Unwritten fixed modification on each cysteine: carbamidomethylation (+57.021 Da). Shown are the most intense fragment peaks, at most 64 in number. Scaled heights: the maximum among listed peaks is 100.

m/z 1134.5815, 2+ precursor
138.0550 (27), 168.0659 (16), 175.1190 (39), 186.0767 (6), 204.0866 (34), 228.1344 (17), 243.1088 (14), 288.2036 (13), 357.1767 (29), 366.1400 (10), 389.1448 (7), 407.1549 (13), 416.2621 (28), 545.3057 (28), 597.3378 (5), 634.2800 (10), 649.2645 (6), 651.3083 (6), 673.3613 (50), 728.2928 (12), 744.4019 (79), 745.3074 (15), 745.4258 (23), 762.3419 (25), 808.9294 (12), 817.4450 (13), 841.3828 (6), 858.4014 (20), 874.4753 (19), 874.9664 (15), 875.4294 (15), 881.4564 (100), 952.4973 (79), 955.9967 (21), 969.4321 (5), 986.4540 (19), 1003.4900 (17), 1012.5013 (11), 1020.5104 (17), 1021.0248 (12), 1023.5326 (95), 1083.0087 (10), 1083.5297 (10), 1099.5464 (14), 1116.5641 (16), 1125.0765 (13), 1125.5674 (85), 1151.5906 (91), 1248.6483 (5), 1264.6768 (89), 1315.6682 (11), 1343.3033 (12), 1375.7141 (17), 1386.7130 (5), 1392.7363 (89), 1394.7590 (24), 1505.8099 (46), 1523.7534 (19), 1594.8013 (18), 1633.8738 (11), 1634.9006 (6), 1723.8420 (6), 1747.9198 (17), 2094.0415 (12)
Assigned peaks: y1 (175.1190), y2 (288.2036), y3 (416.2621), y4 (545.3057), y5 (673.3613), y6 (744.4019), y7 (881.4564), y8 (952.4973), y9 (1023.5326), y10 (1151.5906), y11 (1264.6768), y12 (1392.7363), y13 (1505.8099), y14 (1633.8738), y14++ (817.4450), y15 (1747.9198), y15++ (874.4753), y16++ (955.9967), y17++ (1020.5104), b2 (228.1344), b3 (357.1767), b5 (634.2800), b6 (762.3419), b7 (875.4294), b8 (1003.4900), b9 (1116.5641), b11 (1315.6682), b12 (1386.7130), b13 (1523.7534), b14 (1594.8013), y12-NH3 (1375.7141), y14-NH3++ (808.9294), b6-NH3 (745.3074), b7-NH3 (858.4014), b8-NH3 (986.4540), b9-NH3 (1099.5464), p-H2O++ (1125.0765), p-NH3++ (1125.5674), internal-NQ (243.1088), internal-NEY-H2O (389.1448), internal-NEY (407.1549)
Proposed peptides:
* LNEYNQLQLQAAHAQEQIR isolated at M+1 [90%]
Modified residues: none | Elemental formula: C97H155N31O32 | Monoisotopic mass: 2266.1454 Da | Intensity explained: 83% | Bonds covered: 17 of 18 | Source protein: Alpha-S1-casein (CSN1S1, P47710) | Taxon: Homo sapiens | Neutral mass: 2267.148 Da (M+1 peak) | Residues whose order the peaks leave open: L1-N2

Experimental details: The biological source of the sample is Homo sapiens. Proteolysis: trypsin. The spectra were recorded with HCD fragmentation.